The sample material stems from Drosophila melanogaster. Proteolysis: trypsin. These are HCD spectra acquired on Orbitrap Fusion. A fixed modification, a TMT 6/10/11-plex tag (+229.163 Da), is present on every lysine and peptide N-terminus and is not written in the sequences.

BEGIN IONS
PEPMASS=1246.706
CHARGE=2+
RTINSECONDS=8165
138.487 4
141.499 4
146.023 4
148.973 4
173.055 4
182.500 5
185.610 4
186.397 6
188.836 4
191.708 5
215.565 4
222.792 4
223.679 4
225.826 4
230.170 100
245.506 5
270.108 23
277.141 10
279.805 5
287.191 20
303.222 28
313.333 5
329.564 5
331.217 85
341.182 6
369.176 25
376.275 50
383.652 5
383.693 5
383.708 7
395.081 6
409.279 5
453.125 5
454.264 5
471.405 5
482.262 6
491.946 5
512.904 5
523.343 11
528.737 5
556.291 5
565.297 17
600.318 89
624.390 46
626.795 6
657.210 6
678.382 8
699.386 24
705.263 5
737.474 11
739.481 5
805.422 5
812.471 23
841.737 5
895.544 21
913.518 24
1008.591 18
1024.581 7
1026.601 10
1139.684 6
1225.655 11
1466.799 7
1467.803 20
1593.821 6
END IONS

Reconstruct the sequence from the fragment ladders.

At charge 2+, a precursor m/z of 1246.706 gives a neutral mass of 2491.397 Da.

y ladder as read from the C-terminus, with water plus a proton (19.018) as the base:
y1 376.275: +357.257 = K(+229.16)
y2 523.343: +147.068 = F
y3 624.390: +101.047 = T
y4 737.474: +113.084 = L/I
y6 895.544: +158.070 = a gap that may be A + S, or G + T (this step gives no order)
y7 1024.581: +129.037 = E
y9 1225.655: +201.074 = a gap that may be N + S (this step gives no order)
y11 1466.799: +241.144 = a gap that may be L/I + Q (this step gives no order)
Difference between MH+ and the last y ion: 1025.61 = a gap that this step does not resolve

With a proton (1.007) as the starting point, the b ladder from the N-terminus reads:
b1 331.217: +330.210 = T with the terminal +229.16
b 600.318: +269.101 = a gap that this step does not resolve
b 699.386: +99.068 = V
b 812.471: +113.085 = L/I
b 913.518: +101.047 = T
b 1026.601: +113.083 = L/I
b 1139.684: +113.083 = L/I

Joining the ladders at b 1139.684 and y 1225.655: 128.07 = Q

These steps get as far as T(269.101 Da)VLTLLQ(201.074 Da)E(158.070 Da)LTFK, leaving the gaps open. L = Leu or Ile.

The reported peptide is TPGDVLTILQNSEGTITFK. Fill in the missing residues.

PGD accounts for the 269.101 gap (calc. 269.101).
NS accounts for the 201.074 gap (calc. 201.075).
GT accounts for the 158.070 gap (calc. 158.069).
Total: 2491.394 Da calculated, 2491.397 Da from the precursor.

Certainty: confident
Assignments: 376.275 (y1+ +K), 523.343 (y2+ +F), 624.390 (y3+ +T), 737.474 (y4+ +I), 895.544 (y6+ +GT), 1024.581 (y7+ +E), 1225.655 (y9+ +NS), 1466.799 (y11+ +LQ), 331.217 (b1+ +T), 600.318 (b4+ +PGD), 699.386 (b5+ +V), 812.471 (b6+ +L), 913.518 (b7+ +T), 1026.601 (b8+ +I), 1139.684 (b9+ +L), 1008.591 (b8-H2O+), 303.222 (a1+), 173.055 (internal GD), 270.108 (internal PGD), 369.176 (internal PGDV), 482.262 (internal PGDVL), 230.170 (whole tag)